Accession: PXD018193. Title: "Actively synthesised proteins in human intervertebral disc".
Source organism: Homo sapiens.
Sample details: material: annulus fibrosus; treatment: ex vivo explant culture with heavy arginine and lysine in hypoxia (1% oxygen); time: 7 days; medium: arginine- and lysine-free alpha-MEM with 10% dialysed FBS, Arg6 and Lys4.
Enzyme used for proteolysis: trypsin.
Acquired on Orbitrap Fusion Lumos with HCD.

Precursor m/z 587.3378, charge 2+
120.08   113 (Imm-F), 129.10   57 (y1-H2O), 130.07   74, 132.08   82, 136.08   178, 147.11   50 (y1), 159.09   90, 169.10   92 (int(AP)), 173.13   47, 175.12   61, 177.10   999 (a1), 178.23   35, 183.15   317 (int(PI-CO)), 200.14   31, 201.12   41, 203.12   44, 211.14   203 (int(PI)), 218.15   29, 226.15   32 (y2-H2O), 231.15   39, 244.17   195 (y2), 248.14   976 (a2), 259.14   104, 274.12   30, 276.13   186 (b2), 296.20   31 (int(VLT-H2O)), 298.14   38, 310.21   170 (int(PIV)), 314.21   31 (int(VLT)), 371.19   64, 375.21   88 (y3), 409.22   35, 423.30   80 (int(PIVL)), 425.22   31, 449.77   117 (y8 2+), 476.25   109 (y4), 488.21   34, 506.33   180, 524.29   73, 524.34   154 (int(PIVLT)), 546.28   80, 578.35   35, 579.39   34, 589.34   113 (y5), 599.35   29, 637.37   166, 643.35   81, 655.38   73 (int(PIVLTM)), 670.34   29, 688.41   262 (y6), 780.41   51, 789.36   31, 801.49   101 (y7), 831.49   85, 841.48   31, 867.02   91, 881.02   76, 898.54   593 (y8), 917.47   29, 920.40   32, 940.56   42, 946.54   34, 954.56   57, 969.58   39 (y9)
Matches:
1) (+57.02)-FAPIVLTMPK (high)
Modifications: carbamidomethylation on the N-terminus
Calculated mass: 1172.6628 Da
Mass error: -1.5 ppm
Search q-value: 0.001
Species: Homo sapiens
Precursor neutral mass: 1172.661 Da